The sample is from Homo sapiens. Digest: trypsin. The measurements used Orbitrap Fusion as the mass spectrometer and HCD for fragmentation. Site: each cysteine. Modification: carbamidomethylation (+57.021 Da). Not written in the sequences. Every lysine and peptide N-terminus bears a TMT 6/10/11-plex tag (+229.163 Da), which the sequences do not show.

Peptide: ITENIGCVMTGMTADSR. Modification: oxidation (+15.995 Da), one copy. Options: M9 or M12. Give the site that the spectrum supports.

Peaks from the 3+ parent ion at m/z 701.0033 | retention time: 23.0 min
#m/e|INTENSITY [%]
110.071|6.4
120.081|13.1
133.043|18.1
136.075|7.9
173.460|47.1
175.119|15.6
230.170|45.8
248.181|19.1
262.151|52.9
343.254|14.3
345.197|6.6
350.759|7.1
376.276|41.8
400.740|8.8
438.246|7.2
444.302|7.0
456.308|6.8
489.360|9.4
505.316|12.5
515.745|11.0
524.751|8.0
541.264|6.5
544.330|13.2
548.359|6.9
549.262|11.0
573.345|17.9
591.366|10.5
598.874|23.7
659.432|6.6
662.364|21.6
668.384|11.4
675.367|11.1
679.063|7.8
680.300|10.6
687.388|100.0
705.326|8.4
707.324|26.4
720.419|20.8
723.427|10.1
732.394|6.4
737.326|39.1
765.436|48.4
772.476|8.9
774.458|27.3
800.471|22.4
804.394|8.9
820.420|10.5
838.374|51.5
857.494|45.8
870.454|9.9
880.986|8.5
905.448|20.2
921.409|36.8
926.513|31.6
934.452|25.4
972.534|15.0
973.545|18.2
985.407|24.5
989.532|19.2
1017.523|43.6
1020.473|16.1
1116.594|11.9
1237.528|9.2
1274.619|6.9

The site turns out to be M9: ITENIGCVM(ox)TGMTADSR. With the modification on M9 there is a fit to y6 at 680.300, y7 at 737.326 and y8 at 838.374; with it on M12 there is not.

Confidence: 99%
Ion assignments: 175.119 y1, 262.151 y2, 549.262 y5, 680.300 y6, 737.326 y7, 838.374 y8, 985.407 y9, 343.254 b1, 444.302 b2, 573.345 b3, 687.388 b4, 800.471 b5, 857.494 b6, 1017.523 b7, 1116.594 b8, 921.409 y9-CH4SO, 1020.473 y10-CH4SO, 1237.528 y12-CH4SO, 772.476 a5, 989.532 a7, 133.043 imm. C(cam), 230.170 cleaved tag